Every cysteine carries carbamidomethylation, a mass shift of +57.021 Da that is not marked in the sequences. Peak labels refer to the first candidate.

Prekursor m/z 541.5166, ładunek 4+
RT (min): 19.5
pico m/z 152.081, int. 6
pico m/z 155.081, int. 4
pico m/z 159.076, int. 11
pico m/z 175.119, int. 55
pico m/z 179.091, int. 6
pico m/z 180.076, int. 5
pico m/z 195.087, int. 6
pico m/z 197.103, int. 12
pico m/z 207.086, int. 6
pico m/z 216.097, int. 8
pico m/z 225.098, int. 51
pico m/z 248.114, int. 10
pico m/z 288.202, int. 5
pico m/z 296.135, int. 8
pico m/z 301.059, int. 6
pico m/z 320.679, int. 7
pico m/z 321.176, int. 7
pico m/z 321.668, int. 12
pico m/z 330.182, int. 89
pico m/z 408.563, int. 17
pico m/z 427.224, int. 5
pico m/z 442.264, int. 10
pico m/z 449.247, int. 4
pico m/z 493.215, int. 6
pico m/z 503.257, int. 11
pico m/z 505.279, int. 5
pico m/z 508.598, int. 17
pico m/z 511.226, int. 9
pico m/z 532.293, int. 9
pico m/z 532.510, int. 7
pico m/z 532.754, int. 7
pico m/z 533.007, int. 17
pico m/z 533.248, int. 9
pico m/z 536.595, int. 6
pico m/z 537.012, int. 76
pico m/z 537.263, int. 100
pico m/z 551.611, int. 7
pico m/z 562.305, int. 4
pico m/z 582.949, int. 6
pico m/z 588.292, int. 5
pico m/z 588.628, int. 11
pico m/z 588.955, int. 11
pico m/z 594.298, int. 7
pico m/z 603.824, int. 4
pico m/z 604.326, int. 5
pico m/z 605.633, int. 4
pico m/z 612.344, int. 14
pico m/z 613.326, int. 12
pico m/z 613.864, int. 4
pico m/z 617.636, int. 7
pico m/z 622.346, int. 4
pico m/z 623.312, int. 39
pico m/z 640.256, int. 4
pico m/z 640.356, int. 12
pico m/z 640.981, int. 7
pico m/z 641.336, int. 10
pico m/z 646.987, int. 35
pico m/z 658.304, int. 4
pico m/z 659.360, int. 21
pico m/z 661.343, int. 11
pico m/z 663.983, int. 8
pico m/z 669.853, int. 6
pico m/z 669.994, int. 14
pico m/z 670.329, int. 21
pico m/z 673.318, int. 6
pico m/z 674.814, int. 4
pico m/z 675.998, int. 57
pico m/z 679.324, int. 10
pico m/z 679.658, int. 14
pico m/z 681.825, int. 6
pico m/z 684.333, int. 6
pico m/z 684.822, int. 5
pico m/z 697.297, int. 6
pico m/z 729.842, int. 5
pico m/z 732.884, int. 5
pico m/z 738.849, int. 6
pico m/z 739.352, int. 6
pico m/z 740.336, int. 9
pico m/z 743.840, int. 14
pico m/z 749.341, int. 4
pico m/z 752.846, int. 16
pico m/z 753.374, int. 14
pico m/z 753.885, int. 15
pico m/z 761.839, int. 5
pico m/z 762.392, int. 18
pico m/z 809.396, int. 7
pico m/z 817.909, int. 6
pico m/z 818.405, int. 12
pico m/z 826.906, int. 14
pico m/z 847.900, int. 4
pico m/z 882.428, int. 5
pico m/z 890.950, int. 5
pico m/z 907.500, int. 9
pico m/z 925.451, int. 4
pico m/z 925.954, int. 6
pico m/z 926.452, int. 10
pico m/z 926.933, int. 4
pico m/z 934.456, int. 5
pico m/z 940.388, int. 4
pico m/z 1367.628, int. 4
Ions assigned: PG internal at 155.081 | SA internal at 159.076 | y1 at 175.119 | GH internal at 195.087 | a2 at 197.103 | b2-18 at 207.086 | SQ internal at 216.097 | b2 at 225.098 | b3 at 296.135 | y6-18^2 at 321.176 | y6-17^2 at 321.668 | y6^2 at 330.182 | y11^3 at 408.563 | y8^2 at 427.224 | b5-18 at 493.215 | y4 at 505.279 | y14^3 at 508.598 | b5 at 511.226 | precursor-18^4 at 537.012 | precursor-17^4 at 537.263 | y15^3 at 551.611 | y5 at 562.305 | y16^3 at 594.298 | y11-17^2 at 603.824 | y11-17^2 13C at 604.326 | y11^2 at 612.344 | y17^3 at 623.312 | y18^3 at 646.987 | y6 at 659.360 | y12-17^2 at 661.343 | y12^2 at 669.853 | y19^3 at 675.998 | b7 at 697.297 | b14-18^2 at 743.840 | b14^2 at 752.846 | y14-17^2 at 753.885 | y14^2 at 762.392 | y15-18^2 at 817.909 | y15-17^2 at 818.405 | y15^2 at 826.906 | y16-17^2 at 882.428 | y16^2 at 890.950 | y17-18^2 at 925.451 | y17-17^2 at 925.954 | y17-17^2 13C at 926.452 | y17^2 at 934.456 | b13 at 1367.628
Best match: HSASQEGQDTIRGHPGSSRR (0.99)
Modifications: none | Bonds covered: 15 of 19 | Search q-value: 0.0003 | Protein match: Filaggrin (FLG, P20930) | Precursor neutral mass: 2162.037 Da | Order not fixed by the main ion series: T10-R12, S17-R19

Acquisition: The sample is from Homo sapiens. Recorded for this sample: material: healthy skin; clinical group: healthy volunteer. The proteins had been digested by trypsin. Run on Q Exactive, fragmented with HCD.